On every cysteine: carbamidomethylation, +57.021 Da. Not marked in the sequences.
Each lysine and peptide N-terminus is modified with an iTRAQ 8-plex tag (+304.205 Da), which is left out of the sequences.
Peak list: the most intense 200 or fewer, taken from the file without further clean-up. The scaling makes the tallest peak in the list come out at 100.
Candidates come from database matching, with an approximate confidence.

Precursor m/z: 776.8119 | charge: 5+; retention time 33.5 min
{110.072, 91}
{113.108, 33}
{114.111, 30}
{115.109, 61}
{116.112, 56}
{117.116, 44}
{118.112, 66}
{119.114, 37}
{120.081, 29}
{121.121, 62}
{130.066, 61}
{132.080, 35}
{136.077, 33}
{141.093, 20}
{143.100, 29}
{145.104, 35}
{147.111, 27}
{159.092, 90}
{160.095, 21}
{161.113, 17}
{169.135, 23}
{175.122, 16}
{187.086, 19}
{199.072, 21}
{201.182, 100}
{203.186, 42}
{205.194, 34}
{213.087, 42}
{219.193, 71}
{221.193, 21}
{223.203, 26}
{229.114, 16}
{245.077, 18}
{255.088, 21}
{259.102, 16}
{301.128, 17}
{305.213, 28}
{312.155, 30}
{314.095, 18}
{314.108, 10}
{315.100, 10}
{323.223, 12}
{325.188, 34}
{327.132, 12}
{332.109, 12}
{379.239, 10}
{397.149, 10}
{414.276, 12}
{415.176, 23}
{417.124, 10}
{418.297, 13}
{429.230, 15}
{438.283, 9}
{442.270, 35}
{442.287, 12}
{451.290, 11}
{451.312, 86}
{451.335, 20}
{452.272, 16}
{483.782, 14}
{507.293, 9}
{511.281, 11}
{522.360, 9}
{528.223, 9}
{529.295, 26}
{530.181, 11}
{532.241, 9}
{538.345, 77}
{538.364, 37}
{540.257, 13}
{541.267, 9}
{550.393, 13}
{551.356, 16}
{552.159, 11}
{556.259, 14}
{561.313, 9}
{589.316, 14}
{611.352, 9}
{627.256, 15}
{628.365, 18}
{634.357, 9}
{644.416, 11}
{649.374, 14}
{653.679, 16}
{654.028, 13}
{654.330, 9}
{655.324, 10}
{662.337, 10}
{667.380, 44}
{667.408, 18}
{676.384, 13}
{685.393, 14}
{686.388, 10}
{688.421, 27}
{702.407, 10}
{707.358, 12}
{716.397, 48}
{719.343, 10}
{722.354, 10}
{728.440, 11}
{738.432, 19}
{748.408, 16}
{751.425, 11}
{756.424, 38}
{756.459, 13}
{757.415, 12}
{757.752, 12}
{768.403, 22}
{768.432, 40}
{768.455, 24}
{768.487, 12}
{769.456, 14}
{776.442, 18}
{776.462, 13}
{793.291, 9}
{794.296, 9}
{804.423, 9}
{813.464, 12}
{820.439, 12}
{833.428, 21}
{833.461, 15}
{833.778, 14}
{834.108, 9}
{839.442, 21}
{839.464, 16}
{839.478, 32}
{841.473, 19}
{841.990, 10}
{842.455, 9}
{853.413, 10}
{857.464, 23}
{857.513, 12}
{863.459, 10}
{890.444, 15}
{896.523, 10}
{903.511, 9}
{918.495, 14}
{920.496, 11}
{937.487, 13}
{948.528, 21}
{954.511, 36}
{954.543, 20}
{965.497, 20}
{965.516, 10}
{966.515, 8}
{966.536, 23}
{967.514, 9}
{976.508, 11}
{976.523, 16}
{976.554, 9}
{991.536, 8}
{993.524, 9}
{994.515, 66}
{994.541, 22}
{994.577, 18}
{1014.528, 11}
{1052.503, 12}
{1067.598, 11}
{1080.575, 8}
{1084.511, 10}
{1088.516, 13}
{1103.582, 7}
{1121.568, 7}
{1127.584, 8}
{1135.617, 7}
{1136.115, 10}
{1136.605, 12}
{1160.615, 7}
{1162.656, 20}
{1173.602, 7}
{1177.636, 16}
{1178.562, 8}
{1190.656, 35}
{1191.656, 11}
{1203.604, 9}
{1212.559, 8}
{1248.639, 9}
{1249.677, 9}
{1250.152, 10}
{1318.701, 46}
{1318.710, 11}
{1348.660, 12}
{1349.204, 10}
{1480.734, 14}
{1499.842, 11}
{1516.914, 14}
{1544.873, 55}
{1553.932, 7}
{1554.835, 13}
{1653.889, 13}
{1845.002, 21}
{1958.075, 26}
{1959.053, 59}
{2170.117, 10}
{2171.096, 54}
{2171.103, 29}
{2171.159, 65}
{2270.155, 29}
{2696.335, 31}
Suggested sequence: HSVGATHPVQLIHYNPDVLDESVLWTESK - 0.99
Mods: only the fixed ones
Chemical formula: C161[13C]14H271N45[15N]2O52
Share of listed intensity explained: 43%
Cleavages seen: 23 of 28
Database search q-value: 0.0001
Observed mass: 3879.023 Da
Assigned peaks: 110.072 immonium H, 113.108 reporter, 114.111 reporter, 115.109 reporter, 116.112 reporter, 117.116 reporter, 118.112 reporter, 119.114 reporter, 121.121 reporter, 136.077 immonium Y, 159.092 immonium W, 160.095 immonium W isotope, 229.114 int LD, 301.128 int HY, 325.188 y3-H2O++, 414.276 a1, 429.230 b6++, 442.270 b1, 451.312 y1, 511.281 b2-H2O, 529.295 b2, 538.345 y2, 540.257 int PDVLD, 561.313 b13+++, 628.365 b3, 649.374 y3-H2O, 653.679 b15+++, 667.380 y3, 685.393 b4, 716.397 b11++, 738.432 b5-H2O, 756.424 b5, 768.432 y4, 833.428 b20+++, 839.464 b6-H2O, 841.473 b13++, 857.464 b6, 937.487 y5-NH3, 954.511 y5, 966.536 a7, 976.523 b7-H2O, 994.541 b7, 1067.598 y6, 1162.656 a9, 1190.656 b9, 1191.656 b9 isotope, 1318.701 b10, 1348.660 b22-H2O++, 1480.734 y10-NH3, 1544.873 b12, 1845.002 b14, 1959.053 b15, 2171.103 b17, 2270.155 b18, 2696.335 b22-H2O

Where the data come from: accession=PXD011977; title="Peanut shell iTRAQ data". Material from Arachis hypogaea was analysed. The sample: run type: fraction series; material: shell; extract: high-pH reversed-phase peptide fraction; itraq channels: mixed treatment conditions. For digestion, trypsin was used. Source instrument: TripleTOF 5600.